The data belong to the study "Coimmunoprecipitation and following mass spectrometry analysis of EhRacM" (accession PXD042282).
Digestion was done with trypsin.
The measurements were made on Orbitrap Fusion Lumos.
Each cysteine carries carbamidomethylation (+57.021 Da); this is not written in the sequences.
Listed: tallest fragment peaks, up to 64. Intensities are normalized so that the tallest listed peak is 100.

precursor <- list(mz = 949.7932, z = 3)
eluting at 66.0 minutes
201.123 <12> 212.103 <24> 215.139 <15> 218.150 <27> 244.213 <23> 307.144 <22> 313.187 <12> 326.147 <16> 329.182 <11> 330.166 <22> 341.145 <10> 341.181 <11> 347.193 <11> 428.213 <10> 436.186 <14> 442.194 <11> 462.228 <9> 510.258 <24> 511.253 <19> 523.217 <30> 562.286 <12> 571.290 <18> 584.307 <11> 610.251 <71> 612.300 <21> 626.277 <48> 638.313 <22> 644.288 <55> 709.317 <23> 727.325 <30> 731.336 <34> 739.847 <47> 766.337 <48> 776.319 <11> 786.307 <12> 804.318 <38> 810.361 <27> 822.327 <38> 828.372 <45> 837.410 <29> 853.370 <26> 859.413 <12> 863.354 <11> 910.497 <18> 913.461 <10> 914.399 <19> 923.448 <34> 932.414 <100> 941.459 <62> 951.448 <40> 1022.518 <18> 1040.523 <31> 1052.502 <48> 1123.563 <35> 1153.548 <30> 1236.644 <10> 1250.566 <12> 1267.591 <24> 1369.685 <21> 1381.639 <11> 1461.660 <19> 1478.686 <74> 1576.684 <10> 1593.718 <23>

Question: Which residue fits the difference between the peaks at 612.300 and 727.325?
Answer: The observed gap, 115.025, agrees with the residue mass of aspartate (D), 115.027.

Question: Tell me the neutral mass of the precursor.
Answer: That works out to 2846.358 Da: (m/z − 1.00728) × 3.

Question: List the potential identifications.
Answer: {"TPQDGIDTIVTIDPNNTTNAQQYEAK": "99%"}

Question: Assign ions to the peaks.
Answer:
  201.123 y2-17
  212.103 int PN
  215.139 int TI
  218.150 y2
  326.147 int PNN
  329.182 y3-18
  330.166 y3-17
  341.145 int PQD
  347.193 y3
  442.194 b4
  510.258 y4
  511.253 int PQDGI
  584.307 a6
  612.300 b6
  626.277 int PQDGID
  638.313 y5
  709.317 b7-18
  727.325 b7
  731.336 y13-17^2
  739.847 y13^2
  810.361 b8-18
  828.372 b8
  837.410 y7
  913.461 a9
  923.448 b9-18
  941.459 b9
  951.448 y8
  1022.518 b10-18
  1040.523 b10
  1052.502 y9
  1123.563 b11-18
  1153.548 y10
  1236.644 b12-18
  1250.566 y11-17
  1267.591 y11
  1369.685 b13
  1381.639 y12
  1461.660 y13-17
  1478.686 y13
  1576.684 y14-17
  1593.718 y14

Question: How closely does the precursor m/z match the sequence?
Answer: m/z calculated: 949.7929. Resulting error: +0.3 ppm.

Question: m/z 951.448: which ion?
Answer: Peak at m/z 951.448, assigned y8: the last 8 residues (NAQQYEAK), charge 1+.

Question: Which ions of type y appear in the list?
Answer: y2, y3, y4, y5, y7, y8, y9, y10, y11, y12, y13 and y14.

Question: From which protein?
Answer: Dynamin-like protein (EHI_052740, C4M3R5), residues 501 to 526.